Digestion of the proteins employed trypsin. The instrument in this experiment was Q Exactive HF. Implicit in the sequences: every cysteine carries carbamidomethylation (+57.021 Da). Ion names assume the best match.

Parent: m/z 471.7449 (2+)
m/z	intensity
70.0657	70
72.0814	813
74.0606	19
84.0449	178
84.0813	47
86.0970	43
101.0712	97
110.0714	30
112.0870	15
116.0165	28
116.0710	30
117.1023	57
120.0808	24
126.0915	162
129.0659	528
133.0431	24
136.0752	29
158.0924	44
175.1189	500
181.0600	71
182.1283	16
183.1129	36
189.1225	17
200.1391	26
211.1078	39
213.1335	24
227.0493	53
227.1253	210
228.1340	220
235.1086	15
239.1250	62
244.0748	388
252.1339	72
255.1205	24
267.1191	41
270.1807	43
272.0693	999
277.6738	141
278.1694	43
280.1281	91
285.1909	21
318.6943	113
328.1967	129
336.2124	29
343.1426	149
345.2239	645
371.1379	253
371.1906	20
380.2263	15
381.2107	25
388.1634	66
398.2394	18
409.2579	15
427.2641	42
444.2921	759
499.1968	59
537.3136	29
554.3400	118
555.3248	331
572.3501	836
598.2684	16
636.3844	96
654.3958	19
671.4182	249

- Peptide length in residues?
  Residues: 7.

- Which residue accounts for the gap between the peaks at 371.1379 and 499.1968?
  It works out to 128.0589, which fits glutamine (Q) (residue mass 128.0586).

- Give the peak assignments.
    72.0814 imm. V
  84.0449 a1
  101.0712 imm. Q
  112.0870 imm. R-NH3
  126.0915 imm. K(ac)-NH3
  133.0431 imm. C(cam)
  158.0924 y1-NH3
  175.1189 y1
  200.1391 int(VQ-CO)
  228.1340 int(VQ)
  244.0748 a2
  270.1807 int(VK(ac))
  272.0693 b2
  328.1967 y2-NH3
  336.2124 y5^2+
  343.1426 a3
  345.2239 y2
  371.1379 b3
  388.1634 int(CVQ)
  398.2394 int(QVK(ac))
  427.2641 y3-NH3
  444.2921 y3
  499.1968 b4
  554.3400 y4-H2O
  555.3248 y4-NH3
  572.3501 y4
  598.2684 b5
  654.3958 y5-NH3
  671.4182 y5

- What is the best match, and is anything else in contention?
  (pyro)-QCVQVK(ac)R [near certain]

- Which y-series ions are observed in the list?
  y1, y2, y3, y4 and y5.